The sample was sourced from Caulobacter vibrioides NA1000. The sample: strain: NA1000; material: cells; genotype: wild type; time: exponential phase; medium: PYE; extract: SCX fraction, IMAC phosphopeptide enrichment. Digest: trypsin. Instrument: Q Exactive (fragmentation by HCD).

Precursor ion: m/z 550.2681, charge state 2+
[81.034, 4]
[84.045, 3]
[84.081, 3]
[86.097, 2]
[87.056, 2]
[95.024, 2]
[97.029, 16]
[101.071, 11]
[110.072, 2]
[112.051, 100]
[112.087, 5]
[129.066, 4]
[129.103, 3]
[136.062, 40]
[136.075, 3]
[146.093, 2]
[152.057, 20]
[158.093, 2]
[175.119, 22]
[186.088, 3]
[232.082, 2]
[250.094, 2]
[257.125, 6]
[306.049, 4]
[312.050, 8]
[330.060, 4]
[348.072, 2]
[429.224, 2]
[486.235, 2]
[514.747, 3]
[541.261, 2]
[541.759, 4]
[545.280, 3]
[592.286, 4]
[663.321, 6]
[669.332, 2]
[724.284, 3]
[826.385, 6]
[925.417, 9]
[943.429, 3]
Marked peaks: 175.119 is y1 +R; 486.235 is y7++; 514.747 is y8++ +G; 129.066 is b2 +AG; 257.125 is b3 +Q; 925.417 is b8; 158.093 is y1-NH3; 429.224 is y3-NH3; 592.286 is y4-NH3; 663.321 is y5-NH3; 826.385 is y6-NH3; 101.071 is a2; 541.261 is precursor-H2O++; 541.759 is precursor-NH3++; 84.045 is imm(Q-NH3); 112.087 is imm(R-NH3); 136.075 is imm(Y)
Proposed peptide: AGQYAYRDR (99%)
Chemical formula: C47H70N16O15 | Monoisotopic mass: 1098.5207 Da | Error: +0.9 ppm | Intensity explained: 29% | Protein: Large ribosomal subunit protein bL20 (rplT, B8H308) | Taxon: Caulobacter vibrioides